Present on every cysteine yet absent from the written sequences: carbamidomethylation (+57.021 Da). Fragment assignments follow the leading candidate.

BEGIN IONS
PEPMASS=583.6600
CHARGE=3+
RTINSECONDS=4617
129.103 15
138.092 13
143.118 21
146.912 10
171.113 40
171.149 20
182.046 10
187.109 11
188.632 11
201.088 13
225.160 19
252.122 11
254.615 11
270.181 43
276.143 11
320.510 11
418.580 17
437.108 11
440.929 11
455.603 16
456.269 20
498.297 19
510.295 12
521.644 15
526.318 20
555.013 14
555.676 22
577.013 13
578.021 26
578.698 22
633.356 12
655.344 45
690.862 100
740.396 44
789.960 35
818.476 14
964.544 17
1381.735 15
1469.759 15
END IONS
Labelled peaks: [(690.862, "y15(2+)"), (655.344, "y14(2+)"), (740.396, "y16(2+)"), (270.181, "b3"), (171.113, "b2"), (143.118, "a2"), (129.103, "y1-18"), (818.476, "y9"), (633.356, "y7")]
Leading candidate: VAVVAGYGDVGKGSAASLK
Confidence: highly likely
Calculated monoisotopic mass: 1747.9468 Da
Mass error: +6.5 ppm
Explained intensity: 41%
Bond coverage: 6 of 18
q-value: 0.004
From protein: Adenosylhomocysteinase (ahcy-1, P27604)
Order taken from the database: V1-A2, G6-V10, G11-K12, G13-K19

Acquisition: The sample was obtained from Caenorhabditis elegans. Conditions of this sample: material: whole worm protein extract; extract: anti-Cy5 immunoprecipitation of probe-labelled proteins, gel band 20-70 kDa. Peptides were generated by digestion with trypsin. The fragmentation method was HCD, and the measurements were made on Q Exactive.